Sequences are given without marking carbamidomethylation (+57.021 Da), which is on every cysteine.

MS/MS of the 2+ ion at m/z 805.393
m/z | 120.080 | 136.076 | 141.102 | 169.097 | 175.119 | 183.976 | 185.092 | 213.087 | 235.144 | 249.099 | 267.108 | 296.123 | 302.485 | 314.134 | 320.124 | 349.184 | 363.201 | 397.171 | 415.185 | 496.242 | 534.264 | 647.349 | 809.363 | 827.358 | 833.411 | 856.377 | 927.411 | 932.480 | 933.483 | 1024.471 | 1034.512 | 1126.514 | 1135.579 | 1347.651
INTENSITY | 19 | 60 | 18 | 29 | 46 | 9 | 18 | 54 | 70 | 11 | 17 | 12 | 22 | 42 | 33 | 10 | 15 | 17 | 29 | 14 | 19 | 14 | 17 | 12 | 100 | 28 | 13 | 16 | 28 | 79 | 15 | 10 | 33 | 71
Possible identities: unassigned
Neutral mass: 1608.771 Da

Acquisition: Sample origin: Microbacterium sp. Conditions of this sample: strain: HG3. The proteins had been digested by trypsin. MS/MS acquired on Q Exactive HF.